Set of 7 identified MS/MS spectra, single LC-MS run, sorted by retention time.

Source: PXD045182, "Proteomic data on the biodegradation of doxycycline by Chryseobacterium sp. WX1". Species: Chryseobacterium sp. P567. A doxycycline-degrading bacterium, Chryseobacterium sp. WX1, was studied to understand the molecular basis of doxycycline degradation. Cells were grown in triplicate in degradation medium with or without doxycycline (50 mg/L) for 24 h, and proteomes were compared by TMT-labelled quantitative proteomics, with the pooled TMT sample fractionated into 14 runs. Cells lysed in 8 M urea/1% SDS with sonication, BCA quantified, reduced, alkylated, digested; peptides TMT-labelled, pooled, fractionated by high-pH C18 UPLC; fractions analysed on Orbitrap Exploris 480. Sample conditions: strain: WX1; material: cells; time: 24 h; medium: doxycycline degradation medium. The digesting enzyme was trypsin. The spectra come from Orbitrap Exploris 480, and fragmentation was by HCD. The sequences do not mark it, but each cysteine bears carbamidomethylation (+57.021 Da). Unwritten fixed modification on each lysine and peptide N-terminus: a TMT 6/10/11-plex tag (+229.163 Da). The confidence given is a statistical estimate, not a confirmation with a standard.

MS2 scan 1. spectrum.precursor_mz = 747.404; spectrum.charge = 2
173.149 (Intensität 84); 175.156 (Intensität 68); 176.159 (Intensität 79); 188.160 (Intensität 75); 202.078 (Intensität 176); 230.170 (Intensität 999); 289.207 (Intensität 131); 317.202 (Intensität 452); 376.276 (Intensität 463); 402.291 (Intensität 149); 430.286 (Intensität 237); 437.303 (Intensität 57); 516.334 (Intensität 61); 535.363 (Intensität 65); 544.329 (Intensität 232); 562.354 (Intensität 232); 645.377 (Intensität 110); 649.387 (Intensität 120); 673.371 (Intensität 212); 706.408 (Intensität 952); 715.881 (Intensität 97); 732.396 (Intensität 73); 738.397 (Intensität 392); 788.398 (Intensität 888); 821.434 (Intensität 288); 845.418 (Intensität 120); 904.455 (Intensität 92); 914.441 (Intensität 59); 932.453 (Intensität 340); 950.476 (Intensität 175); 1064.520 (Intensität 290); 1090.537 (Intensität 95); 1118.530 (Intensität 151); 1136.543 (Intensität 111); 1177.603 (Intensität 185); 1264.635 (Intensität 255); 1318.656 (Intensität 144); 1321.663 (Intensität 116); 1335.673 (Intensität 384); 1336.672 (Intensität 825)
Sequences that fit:
1) SLNEDGSWK (secure)
Calculated mass: 1492.7928 Da
Cleavages seen: 8 of 8
Precursor neutral mass: 1492.793 Da
Assignments: 230.170: intact tag | 706.408: y4 | 788.398: b5 | 376.276: y1 | 317.202: b1 | 738.397: prec-18^2 | 932.453: b7 | 1064.520: y7 | 821.434: y5 | 430.286: b2 | 544.329: b3 | 562.354: y2 | 673.371: b4 | 1177.603: y8 | 950.476: y6 | 1118.530: b8 | 402.291: a2 | 289.207: a1 | 845.418: b6 | 649.387: y3 | 645.377: a4 | 1090.537: a8 | 904.455: a7 | 516.334: a3 | 914.441: b7-18

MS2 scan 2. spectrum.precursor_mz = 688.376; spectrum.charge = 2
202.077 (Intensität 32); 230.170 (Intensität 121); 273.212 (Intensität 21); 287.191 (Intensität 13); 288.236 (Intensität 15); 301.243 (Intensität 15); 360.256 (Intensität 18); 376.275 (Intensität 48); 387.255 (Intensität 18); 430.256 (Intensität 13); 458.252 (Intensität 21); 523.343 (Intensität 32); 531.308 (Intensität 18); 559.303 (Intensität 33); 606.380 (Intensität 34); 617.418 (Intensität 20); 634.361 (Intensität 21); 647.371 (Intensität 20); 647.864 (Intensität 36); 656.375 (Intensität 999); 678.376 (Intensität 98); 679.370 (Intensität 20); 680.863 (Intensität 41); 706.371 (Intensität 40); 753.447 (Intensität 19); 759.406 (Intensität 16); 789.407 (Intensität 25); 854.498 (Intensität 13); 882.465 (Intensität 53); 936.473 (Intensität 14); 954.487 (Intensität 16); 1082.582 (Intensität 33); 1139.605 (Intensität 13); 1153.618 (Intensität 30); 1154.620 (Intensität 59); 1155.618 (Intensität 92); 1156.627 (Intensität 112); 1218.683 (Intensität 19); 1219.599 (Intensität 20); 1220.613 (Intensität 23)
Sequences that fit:
1) GGNTFM[+15.9949]FK (probable)
Calculated mass: 1374.7372 Da
Cleavages seen: 6 of 7
From protein: Uncharacterized protein (EU348_16825, A0A411DQW5)
Position in protein: 104-111
Precursor neutral mass: 1374.737 Da
Assignments: 656.375: prec-64^2 | 230.170: intact tag | 678.376: a5 | 376.275: y1 | 706.371: b5 | 606.380: y3-64 | 559.303: b4 | 523.343: y2 | 789.407: b6-64 | 458.252: b3 | 679.370: prec-18^2 | 753.447: y4-64 | 531.308: a4 | 936.473: b7-64 | 287.191: b1 | 854.498: y5-64 | 430.256: a3

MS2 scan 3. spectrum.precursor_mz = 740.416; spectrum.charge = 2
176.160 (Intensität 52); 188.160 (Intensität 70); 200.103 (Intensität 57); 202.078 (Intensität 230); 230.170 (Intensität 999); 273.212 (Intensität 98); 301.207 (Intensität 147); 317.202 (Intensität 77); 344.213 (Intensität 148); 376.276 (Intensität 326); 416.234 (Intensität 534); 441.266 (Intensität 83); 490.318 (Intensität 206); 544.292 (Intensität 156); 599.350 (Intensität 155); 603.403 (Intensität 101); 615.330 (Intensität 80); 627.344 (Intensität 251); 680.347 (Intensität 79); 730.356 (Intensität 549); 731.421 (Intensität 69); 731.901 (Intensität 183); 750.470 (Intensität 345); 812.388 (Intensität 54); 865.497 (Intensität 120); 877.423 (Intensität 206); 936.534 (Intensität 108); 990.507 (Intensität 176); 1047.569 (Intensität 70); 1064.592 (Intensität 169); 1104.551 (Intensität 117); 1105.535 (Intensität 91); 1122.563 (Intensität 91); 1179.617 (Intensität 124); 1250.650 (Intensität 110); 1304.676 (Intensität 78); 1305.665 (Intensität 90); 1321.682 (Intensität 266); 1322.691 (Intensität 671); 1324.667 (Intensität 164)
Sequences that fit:
1) ADQADFLNK (secure)
Calculated mass: 1478.8135 Da
Cleavages seen: 8 of 8
Precursor neutral mass: 1478.817 Da
Assignments: 230.170: intact tag | 730.356: b5 | 416.234: b2 | 750.470: y4 | 376.276: y1 | 490.318: y2 | 877.423: b6 | 731.901: prec-17^2 | 990.507: b7 | 1064.592: y7 | 544.292: b3 | 301.207: b1 | 1179.617: y8 | 865.497: y5 | 1104.551: b8 | 936.534: y6 | 603.403: y3 | 273.212: a1 | 615.330: b4 | 1047.569: y7-17 | 200.103: int QA

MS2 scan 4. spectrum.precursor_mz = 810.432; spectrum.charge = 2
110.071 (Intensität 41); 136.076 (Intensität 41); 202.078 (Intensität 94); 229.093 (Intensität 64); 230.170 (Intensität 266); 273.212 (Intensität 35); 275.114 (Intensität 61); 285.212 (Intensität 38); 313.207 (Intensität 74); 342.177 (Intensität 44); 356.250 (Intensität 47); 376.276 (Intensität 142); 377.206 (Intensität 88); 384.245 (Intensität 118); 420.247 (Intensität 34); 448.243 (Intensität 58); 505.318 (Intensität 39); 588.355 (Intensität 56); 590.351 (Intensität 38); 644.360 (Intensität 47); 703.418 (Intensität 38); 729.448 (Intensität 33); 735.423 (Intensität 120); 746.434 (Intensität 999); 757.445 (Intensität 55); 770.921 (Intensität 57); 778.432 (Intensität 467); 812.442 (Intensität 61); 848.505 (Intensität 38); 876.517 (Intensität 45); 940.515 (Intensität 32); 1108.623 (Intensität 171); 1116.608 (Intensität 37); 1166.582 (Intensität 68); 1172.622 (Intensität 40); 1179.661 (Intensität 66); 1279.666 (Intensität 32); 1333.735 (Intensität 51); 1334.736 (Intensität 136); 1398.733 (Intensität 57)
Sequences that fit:
1) M[+15.9949]APYIFM[+15.9949]EK (probable)
Calculated mass: 1618.8505 Da
Cleavages seen: 4 of 8
Precursor neutral mass: 1618.849 Da
Assignments: 778.432: prec-64^2 | 230.170: intact tag | 1108.623: y7-64 | 376.276: y1 | 735.423: y4-64 | 384.245: b2-64 | 377.206: b1 | 1179.661: y8-64 | 448.243: b2 | 588.355: y3-64 | 757.445: b5-64 | 644.360: b4-64 | 136.076: immonium Y | 1172.622: y7 | 505.318: y2 | 848.505: y5-64 | 420.247: a2

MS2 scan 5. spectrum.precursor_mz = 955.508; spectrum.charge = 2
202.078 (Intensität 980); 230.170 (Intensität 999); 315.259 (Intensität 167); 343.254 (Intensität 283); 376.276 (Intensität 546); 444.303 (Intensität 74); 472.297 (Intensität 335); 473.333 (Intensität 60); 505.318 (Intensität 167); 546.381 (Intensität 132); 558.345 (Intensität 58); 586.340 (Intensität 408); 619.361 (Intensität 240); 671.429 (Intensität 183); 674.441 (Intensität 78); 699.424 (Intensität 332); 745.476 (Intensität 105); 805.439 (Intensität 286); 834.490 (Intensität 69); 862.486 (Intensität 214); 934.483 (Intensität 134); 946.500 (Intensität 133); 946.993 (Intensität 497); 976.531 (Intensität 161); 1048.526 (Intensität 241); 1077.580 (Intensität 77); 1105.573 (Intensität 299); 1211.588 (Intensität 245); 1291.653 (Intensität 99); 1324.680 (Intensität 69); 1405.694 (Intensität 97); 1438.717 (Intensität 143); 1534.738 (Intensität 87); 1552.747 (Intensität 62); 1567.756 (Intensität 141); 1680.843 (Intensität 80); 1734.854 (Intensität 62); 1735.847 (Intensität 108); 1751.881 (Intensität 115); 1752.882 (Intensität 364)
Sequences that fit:
1) LENLYNEWNEK (secure)
Calculated mass: 1908.9987 Da
Cleavages seen: 10 of 10
From protein: Ribosomal RNA small subunit methyltransferase G (rsmG, A0A411DT92)
Position in protein: 24-34
Precursor neutral mass: 1909.001 Da
Assignments: 230.170: intact tag | 376.276: y1 | 946.993: prec-17^2 | 586.340: b3 | 472.297: b2 | 699.424: b4 | 1105.573: b7 | 805.439: y4 | 343.254: b1 | 1211.588: y7 | 1048.526: y6 | 619.361: y3 | 862.486: b5 | 671.429: a4 | 315.259: a1 | 505.318: y2 | 976.531: b6 | 1438.717: y9 | 1567.756: y10 | 934.483: y5 | 946.500: prec-18^2 | 1291.653: b8 | 1405.694: b9 | 1534.738: b10 | 1077.580: a7 | 444.303: a2 | 1324.680: y8 | 834.490: a5 | 558.345: a3

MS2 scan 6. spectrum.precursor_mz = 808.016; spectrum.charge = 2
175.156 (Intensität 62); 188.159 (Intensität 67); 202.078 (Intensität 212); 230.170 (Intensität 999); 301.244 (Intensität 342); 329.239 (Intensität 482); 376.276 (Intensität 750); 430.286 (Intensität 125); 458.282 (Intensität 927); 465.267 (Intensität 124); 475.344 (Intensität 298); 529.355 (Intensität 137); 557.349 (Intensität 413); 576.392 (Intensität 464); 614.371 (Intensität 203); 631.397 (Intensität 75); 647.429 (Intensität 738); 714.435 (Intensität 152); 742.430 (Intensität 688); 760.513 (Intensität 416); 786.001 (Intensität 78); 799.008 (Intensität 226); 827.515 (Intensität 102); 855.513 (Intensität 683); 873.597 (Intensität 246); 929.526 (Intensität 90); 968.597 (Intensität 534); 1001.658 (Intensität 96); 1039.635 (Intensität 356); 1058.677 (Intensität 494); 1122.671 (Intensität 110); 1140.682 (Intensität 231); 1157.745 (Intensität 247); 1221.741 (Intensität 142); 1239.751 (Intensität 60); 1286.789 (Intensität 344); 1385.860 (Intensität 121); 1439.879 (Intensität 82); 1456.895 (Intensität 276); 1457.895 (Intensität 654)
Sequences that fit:
1) VEVGQLIATVK (secure)
Calculated mass: 1614.0122 Da
Cleavages seen: 10 of 10
From protein: Efflux RND transporter periplasmic adaptor subunit (EU348_05145, A0A411DJS4)
Position in protein: 90-100
Precursor neutral mass: 1614.017 Da
Assignments: 230.170: intact tag | 458.282: b2 | 376.276: y1 | 647.429: y4 | 742.430: b5 | 855.513: b6 | 968.597: b7 | 1058.677: y8 | 329.239: b1 | 576.392: y3 | 760.513: y5 | 557.349: b3 | 1039.635: b8 | 1286.789: y10 | 301.244: a1 | 475.344: y2 | 1157.745: y9 | 873.597: y6 | 1140.682: b9 | 799.008: prec-18^2 | 614.371: b4 | 714.435: a5 | 1221.741: b10-18 | 529.355: a3 | 430.286: a2 | 1122.671: b9-18 | 827.515: a6 | 1001.658: y7 | 1239.751: b10

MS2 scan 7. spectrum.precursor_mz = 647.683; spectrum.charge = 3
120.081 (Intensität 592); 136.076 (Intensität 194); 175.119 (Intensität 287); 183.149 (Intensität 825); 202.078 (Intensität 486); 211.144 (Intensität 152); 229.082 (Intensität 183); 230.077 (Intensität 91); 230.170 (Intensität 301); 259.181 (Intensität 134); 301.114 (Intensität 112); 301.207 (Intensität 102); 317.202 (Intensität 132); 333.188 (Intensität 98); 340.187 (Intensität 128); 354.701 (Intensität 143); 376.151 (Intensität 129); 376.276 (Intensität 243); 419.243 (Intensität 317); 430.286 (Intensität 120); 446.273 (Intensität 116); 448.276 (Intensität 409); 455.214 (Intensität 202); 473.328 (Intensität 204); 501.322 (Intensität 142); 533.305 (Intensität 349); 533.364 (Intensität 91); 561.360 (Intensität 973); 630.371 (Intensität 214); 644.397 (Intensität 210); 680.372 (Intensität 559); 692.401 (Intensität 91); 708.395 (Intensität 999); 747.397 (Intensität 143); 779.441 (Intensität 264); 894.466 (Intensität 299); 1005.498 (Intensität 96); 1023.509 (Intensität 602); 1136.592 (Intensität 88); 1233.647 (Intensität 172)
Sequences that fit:
1) AFLM[+15.9949]PIEDVFSITGR (secure)
Calculated mass: 1940.0280 Da
Cleavages seen: 13 of 14
From protein: Elongation factor Tu (tuf, A0A411DI46)
Position in protein: 210-224
Precursor neutral mass: 1940.027 Da
Assignments: 708.395: b4 | 561.360: b3 | 183.149: int PI-28 | 1023.509: y9 | 120.081: immonium F | 680.372: y6 | 448.276: b2 | 533.305: y5 | 230.170: intact tag | 894.466: y8 | 175.119: y1 | 779.441: y7 | 644.397: b4-64 | 455.214: int PIED | 1233.647: y11 | 211.144: int PI | 340.187: int PIE | 446.273: y4 | 301.207: b1 | 333.188: y3 | 1005.498: y9-18 | 533.364: a3 | 1136.592: y10